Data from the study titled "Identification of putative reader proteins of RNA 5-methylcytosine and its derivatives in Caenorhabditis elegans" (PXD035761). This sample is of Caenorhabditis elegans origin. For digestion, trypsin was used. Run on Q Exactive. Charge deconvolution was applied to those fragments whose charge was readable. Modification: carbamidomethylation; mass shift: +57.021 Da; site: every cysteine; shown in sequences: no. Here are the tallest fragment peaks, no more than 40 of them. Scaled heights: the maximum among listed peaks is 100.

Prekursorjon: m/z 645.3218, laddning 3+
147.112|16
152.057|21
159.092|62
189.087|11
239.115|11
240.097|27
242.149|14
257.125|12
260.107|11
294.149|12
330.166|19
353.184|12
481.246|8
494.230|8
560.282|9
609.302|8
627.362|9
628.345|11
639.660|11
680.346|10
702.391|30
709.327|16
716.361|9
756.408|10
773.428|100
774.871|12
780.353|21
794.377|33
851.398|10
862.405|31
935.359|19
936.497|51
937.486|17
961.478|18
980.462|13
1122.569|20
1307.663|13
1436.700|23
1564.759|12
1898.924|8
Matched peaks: 147.112 y(1), 159.092 immonium W, 239.115 b(2)-H2O, 240.097 b(2)-NH3, 242.149 int. QL, 257.125 b(2), 353.184 b(3)-NH3, 481.246 b(4)-NH3, 609.302 b(5)-H2O, 680.346 b(6)-H2O, 702.391 y(6), 756.408 y(7)-NH3, 773.428 y(7), 794.377 b(7)-H2O, 936.497 y(8), 980.462 b(8)-H2O, 1122.569 y(9), 1307.663 y(11), 1436.700 y(12), 1564.759 y(13)
Proposed peptides:
1) QQLQEANWYANERVGK - confident
Modified residues: none
Chemical formula: C84H128N26O27
Monoisotopic mass: 1932.9442 Da
Precursor mass error: -0.3 ppm
Share of listed intensity explained: 63%
Bond coverage: 9 of 15
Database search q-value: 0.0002
Protein: AMPK1_CBM domain-containing protein (CELE_F46H5.7, H2L049)
Position in protein: 323-338
Measured neutral mass: 1932.944 Da
Residues the ladder does not order: A6-N7, N11-G15